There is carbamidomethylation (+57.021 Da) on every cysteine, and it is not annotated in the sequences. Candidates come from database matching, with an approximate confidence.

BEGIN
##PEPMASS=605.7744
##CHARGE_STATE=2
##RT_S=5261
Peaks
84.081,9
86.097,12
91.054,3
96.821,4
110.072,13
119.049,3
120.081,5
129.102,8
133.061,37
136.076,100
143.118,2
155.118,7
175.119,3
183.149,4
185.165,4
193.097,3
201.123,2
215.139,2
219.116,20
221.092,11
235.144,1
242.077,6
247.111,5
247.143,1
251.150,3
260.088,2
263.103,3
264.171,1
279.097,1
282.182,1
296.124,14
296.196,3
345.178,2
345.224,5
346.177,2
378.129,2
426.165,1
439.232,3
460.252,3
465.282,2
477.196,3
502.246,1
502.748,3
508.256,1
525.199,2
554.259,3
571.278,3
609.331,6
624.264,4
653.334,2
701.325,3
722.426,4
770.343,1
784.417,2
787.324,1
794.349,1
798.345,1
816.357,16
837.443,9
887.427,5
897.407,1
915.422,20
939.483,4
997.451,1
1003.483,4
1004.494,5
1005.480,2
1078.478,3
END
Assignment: KYFDFDVYGG, secure
Mods: none | Formula: C59H75N11O17 | Monoisotopic mass: 1209.5342 Da | Precursor error: +0.0 ppm | Share of listed intensity explained: 58% | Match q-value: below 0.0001 | Source protein: Histidine-binding periplasmic protein (hisJ, P0AEU2) | Residues: 251-260
Peak identities: 136.076 Y immonium | 133.061 y(2)+ | 915.422 b(7)+ | 816.357 b(6)+ | 296.124 y(3)+ | 221.092 internal YG | 84.081 K-NH3 immonium | 120.081 F immonium | 887.427 a(7)+ | 701.325 b(5)+ | 1078.478 b(8)+ | 193.097 internal YG-CO | 439.232 b(3)+ | 477.196 internal DFDV | 263.103 internal FD | 554.259 b(4)+ | 525.199 internal FDFD | 378.129 internal DFD | 897.407 b(7)-H2O+ | 426.165 internal YFD | 798.345 b(6)-H2O+ | 264.171 a(2)+
Apparently also in the isolation window: M[+15.9949]VVTLIHPIAM[+15.9949]DDGLR (3+, m/z 604.98): 175.119 y(1)+ | 247.111 b(2)+ | 345.224 y(3)+ | 346.177 b(3)+ | 460.252 y(4)+ | 1003.483 y(9)+

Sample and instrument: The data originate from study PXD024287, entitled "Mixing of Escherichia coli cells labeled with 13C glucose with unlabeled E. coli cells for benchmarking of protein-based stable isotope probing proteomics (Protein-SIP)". The sample was sourced from Escherichia coli. SDT lysis at 95 °C, FASP tryptic digestion; 400 ng peptides on a C18 precolumn and 50 cm PepMap C18 EASY-Spray column, 140 min gradient, Q Exactive Plus, MS1 resolution 70,000. Sample details: strain: K-12; material: cell pellet; medium: M9 minimal medium with glucose. Enzyme: trypsin. Mass spectrometer Q Exactive Plus, fragmentation HCD.